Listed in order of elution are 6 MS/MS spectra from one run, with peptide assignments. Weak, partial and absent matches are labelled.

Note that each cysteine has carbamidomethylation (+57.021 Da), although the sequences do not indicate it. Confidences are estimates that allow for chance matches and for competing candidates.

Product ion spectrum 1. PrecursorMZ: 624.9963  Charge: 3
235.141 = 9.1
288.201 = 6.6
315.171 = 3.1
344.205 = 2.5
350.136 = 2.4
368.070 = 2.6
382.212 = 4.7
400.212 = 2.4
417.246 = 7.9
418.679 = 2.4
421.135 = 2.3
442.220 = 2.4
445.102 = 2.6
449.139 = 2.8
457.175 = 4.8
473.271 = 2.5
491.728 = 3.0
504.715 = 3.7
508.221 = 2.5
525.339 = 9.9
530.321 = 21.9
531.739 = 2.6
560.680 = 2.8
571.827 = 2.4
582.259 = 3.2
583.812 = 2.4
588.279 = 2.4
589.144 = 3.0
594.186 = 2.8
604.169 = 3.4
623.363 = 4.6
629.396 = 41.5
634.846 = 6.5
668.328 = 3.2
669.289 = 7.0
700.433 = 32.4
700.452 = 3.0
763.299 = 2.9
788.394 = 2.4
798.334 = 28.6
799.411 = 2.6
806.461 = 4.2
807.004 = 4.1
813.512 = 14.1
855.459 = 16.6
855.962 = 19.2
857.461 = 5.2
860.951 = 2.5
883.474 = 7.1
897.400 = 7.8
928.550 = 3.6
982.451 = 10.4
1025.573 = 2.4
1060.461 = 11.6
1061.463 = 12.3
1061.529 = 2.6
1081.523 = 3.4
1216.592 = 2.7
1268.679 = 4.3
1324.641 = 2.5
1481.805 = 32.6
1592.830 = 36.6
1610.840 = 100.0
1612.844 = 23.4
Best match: YVEGRPENDLAVIELR (confident, 99%)
PTMs: none | Intensity explained: 65%
Marked peaks: {"235.141": "a2", "288.201": "y2", "400.212": "y3-NH3", "417.246": "y3", "530.321": "y4", "588.279": "b5-NH3", "629.396": "y5", "634.846": "y11 2+", "700.433": "y6", "813.512": "y7", "855.459": "y15 2+", "855.962": "y15 2+ iso1", "928.550": "y8", "1025.573": "y9-NH3", "1060.461": "b9", "1061.463": "b9 iso1", "1268.679": "y11", "1481.805": "y13", "1592.830": "y14-H2O", "1610.840": "y14"}

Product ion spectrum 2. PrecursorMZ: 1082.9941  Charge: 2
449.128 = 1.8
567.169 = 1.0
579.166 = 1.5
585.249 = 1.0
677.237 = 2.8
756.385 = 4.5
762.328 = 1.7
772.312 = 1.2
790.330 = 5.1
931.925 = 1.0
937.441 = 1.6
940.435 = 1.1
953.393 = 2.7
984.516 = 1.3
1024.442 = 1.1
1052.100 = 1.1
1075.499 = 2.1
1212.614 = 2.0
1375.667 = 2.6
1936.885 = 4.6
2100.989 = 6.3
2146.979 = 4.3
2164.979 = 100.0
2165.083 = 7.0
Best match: VEGDM[+15.9949]EIYEVEVEELHTK (fairly confident, 90%)
PTMs: oxidation on M5 | Intensity explained: 17%
Marked peaks: {"677.237": "b6", "756.385": "y6", "772.312": "b7-H2O", "790.330": "b7", "931.925": "y15-NH3 2+", "940.435": "y15 2+", "953.393": "b8", "1212.614": "y10", "1375.667": "y11", "1936.885": "y16"}

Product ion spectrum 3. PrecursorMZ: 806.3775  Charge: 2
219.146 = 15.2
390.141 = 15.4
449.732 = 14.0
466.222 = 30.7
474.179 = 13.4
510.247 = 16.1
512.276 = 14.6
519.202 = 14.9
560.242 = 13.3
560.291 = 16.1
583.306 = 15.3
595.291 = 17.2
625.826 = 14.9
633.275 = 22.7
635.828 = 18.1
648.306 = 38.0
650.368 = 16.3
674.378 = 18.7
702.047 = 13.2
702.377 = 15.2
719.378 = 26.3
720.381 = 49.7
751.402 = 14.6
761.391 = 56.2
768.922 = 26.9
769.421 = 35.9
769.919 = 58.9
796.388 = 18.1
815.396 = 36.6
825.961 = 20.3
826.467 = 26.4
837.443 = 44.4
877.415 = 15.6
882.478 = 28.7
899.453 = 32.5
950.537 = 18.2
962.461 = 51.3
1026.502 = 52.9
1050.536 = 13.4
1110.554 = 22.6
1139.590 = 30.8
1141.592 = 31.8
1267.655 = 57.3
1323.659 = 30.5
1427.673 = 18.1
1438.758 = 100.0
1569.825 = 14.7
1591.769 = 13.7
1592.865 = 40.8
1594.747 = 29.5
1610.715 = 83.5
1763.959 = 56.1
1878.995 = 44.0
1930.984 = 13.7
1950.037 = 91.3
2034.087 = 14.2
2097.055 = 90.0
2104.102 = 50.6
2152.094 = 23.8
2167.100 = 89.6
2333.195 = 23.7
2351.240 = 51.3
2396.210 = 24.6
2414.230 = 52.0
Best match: GCATFIFTMSTFTK (fairly confident, 90%)
PTMs: only the fixed ones | Intensity explained: 8%
Marked peaks: {"390.141": "b4", "519.202": "b5-H2O", "583.306": "y5", "815.396": "y7", "962.461": "y8", "1323.659": "y11"}
Likely interfering peptide: VFAM[+15.9949]ANNLVAVQIQHICEAIR (3+, m/z 805.09): y5 648.306, y6 761.391, b8 877.415, y9 1139.590, y10 1267.655, y15 1763.959, y19 2167.100

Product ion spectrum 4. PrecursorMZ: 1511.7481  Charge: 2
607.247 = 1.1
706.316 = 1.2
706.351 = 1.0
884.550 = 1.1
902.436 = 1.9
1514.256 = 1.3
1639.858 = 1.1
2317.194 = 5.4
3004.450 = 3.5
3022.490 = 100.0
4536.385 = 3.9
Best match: EVMAAGFPVPEGAGAPNM[+15.9949]PSPDISPLVTVR (tentative, 60%)
Marked peaks: {"706.316": "b7", "884.550": "y8", "902.436": "b9", "2317.194": "y23", "3022.490": "prec"}

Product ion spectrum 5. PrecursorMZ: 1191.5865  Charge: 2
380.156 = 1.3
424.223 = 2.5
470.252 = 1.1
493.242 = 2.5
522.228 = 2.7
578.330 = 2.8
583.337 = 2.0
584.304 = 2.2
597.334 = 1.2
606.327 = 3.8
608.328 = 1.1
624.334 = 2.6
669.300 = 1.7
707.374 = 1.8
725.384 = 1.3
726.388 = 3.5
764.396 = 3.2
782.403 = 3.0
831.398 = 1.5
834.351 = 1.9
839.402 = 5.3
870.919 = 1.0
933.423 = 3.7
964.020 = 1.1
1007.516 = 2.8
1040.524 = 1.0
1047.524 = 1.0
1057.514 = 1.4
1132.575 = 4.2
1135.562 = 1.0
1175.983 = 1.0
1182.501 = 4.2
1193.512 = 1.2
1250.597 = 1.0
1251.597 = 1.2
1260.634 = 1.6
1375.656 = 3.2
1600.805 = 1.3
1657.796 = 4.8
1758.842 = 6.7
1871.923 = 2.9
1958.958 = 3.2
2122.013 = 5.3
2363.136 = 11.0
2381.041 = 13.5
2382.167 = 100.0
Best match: IFYSITGPGADQPPVGLFTMDR (confident, 99%)
PTMs: none | Intensity explained: 74%
Marked peaks: {"424.223": "b3", "493.242": "b4-H2O", "522.228": "y4", "606.327": "b5-H2O", "624.334": "b5", "669.300": "y5", "707.374": "b6-H2O", "725.384": "b6", "764.396": "b7-H2O", "782.403": "b7", "839.402": "y7", "870.919": "y17-H2O 2+", "1007.516": "b10", "1132.575": "y10", "1250.597": "b12", "1251.597": "b12 iso1", "1260.634": "y11", "1375.656": "y12", "1600.805": "b16", "1657.796": "y16", "1758.842": "y17", "1871.923": "y18", "1958.958": "y19", "2122.013": "y20", "2382.167": "prec"}

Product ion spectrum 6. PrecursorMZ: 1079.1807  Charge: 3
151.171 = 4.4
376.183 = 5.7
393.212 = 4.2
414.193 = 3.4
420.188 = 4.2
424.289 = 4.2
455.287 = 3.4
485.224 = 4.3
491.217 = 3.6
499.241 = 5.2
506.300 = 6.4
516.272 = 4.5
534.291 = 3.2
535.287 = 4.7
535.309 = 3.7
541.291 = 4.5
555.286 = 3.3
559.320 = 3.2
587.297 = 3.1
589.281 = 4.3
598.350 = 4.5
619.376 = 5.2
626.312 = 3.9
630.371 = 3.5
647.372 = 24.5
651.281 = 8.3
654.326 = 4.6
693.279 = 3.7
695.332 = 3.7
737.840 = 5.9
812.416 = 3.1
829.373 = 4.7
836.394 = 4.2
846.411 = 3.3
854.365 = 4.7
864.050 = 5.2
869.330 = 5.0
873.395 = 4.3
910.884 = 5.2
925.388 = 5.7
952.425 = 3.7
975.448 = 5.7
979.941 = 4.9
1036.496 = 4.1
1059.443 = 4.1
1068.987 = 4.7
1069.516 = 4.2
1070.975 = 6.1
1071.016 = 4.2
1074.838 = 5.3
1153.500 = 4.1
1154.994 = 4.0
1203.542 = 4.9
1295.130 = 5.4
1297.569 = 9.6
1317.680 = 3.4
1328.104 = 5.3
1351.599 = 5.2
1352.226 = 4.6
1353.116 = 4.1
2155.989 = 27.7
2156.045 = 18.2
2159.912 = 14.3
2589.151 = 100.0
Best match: ITVGYIPSVGMAYYAEFALVETHCPM[+15.9949]GSR (doubtful, 35%) / ITVGYIPSVGM[+15.9949]AYYAEFALVETHCPMGSR (doubtful, 25%)
Localization is not certain.
Marked peaks for the first candidate: {"516.272": "b5-H2O", "534.291": "b5", "619.376": "a6", "647.372": "b6", "1153.500": "y20 2+", "1351.599": "y24 2+", "2589.151": "y23"}

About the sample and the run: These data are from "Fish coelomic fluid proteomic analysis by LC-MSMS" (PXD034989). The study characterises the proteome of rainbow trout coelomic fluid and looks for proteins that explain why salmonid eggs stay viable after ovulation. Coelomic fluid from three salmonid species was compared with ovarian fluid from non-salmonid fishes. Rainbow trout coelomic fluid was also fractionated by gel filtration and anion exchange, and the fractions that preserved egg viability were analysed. The peptides come from proteins digested with trypsin. Which instrument? timsTOF Pro.